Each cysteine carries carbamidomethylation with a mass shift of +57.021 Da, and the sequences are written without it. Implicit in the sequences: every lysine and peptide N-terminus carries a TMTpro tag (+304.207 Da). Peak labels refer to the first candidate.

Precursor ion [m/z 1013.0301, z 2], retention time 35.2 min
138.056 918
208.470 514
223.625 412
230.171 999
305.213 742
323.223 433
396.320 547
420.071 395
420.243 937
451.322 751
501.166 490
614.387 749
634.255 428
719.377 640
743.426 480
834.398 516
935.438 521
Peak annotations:
  420.243 b1
  451.322 y1
  614.387 y2
  305.213 intact tag
  719.377 b4
  935.438 b6
  834.398 b5
  743.426 y3
What it could be:
#1 DANNDTAYIEYK [very high]
Formula: C77[13C]14H139N17[15N]4O30; Calculated monoisotopic mass: 2024.0348 Da; Cleavages seen: 7 of 11; Organism: Mus musculus; Precursor neutral mass: 2024.046 Da; Residues the ladder does not order: A2-N4, A7-I9

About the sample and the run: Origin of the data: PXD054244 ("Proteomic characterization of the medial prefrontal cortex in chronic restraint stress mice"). The origin of the sample is Mus musculus. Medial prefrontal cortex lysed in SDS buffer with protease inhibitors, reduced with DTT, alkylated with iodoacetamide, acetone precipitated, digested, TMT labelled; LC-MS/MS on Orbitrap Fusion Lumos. Experimental condition: material: medial prefrontal cortex. Protein cleavage by trypsin. Which instrument? Orbitrap Fusion Lumos.